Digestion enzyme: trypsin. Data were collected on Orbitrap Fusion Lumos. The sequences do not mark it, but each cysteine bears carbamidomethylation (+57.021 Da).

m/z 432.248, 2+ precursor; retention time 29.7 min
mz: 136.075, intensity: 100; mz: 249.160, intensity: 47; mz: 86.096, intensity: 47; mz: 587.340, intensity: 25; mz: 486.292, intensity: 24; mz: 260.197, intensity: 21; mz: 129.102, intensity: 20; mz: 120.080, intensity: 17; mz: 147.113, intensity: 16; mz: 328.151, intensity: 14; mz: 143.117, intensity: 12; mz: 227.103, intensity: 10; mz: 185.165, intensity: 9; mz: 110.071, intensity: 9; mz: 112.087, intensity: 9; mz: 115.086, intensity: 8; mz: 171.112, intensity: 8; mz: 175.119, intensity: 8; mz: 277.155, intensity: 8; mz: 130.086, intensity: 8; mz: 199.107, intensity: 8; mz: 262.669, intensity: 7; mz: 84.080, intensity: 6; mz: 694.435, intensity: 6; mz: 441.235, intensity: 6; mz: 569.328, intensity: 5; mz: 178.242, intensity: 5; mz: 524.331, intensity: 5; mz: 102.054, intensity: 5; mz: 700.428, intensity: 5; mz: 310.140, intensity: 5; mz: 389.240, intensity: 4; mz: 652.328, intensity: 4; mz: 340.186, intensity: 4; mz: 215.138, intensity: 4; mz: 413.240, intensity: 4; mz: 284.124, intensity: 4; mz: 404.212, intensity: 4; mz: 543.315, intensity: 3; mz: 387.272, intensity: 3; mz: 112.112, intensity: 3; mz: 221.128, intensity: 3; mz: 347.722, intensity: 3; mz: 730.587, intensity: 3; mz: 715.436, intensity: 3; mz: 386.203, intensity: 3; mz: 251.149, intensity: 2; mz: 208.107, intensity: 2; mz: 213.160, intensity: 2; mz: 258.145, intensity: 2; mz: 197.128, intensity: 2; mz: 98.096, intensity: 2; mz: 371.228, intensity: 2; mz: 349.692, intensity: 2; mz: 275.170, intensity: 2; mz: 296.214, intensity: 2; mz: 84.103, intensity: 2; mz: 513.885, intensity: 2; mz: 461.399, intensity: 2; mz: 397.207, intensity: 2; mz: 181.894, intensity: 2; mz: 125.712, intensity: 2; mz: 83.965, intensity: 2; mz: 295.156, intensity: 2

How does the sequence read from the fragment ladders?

Precursor m/z 432.248, charge 2+, neutral mass 862.481 Da.

y series, read from the C-terminus, beginning at water plus a proton (19.018):
y1 147.113: +128.095 = K
y2 260.197: +113.084 = L/I
y3 389.240: +129.043 = E
y4 486.292: +97.052 = P
y5 587.340: +101.048 = T
y6 700.428: +113.088 = L/I
Remaining mass between the last y ion and MH+: 163.06 = Y

matched_peptide = YITPELK; calculated_mass = 862.480 Da. The mass differences alone cannot distinguish L from I.

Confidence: 99%
Assigned peaks:
- y1, 147.113
- y2, 260.197
- y3, 389.240
- y4, 486.292
- y5, 587.340
- y6, 700.428
- b2, 277.155
- y1-H2O, 129.102
- y1-NH3, 130.086
- y3-H2O, 371.228
- y5-H2O, 569.328
- a2, 249.160
- internal TP-CO, 171.112
- internal IT-H2O, 197.128
- internal TP, 199.107
- internal IT, 215.138
- internal PE, 227.103
- internal TPE-H2O, 310.140
- internal TPE, 328.151
- internal PEL, 340.186
- internal ITPE, 441.235
- immonium K-NH3, 84.080
- immonium L/I, 86.096
- immonium E, 102.054
- immonium Y, 136.075